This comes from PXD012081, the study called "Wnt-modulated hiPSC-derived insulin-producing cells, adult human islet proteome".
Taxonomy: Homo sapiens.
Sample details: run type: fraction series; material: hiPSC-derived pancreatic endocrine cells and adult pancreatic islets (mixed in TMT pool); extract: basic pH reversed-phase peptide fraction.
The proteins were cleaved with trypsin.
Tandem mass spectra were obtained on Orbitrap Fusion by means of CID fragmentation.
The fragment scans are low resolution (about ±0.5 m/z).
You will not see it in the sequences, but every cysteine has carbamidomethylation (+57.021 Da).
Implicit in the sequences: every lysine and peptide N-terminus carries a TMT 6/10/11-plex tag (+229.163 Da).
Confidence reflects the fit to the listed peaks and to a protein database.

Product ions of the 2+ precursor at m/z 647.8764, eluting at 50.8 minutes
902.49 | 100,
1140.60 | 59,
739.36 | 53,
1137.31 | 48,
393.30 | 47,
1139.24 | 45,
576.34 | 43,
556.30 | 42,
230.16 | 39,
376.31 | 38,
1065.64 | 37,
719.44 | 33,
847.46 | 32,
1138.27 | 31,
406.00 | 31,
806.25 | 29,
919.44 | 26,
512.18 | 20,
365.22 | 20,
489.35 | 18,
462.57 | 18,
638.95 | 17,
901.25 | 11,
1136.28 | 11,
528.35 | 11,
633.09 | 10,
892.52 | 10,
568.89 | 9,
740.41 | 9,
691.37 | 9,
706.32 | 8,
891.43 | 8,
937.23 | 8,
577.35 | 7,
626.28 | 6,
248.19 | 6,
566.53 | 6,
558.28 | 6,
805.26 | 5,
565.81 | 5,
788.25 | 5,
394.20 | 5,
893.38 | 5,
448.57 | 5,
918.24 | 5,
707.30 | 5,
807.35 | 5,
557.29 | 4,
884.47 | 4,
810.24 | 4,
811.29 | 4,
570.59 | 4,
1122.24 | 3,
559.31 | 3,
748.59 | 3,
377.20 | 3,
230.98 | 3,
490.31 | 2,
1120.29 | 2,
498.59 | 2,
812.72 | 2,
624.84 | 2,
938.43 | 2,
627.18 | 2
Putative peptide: M(ox)LSGERK (less likely); or M(ox)LSDLNK (less likely); or M(ox)LSDNLK (less likely)
Marked peaks (top candidate):
  902.49 b6-NH3
  376.31 y1
  919.44 b6
  638.95 prec-H2O^2
  891.43 a6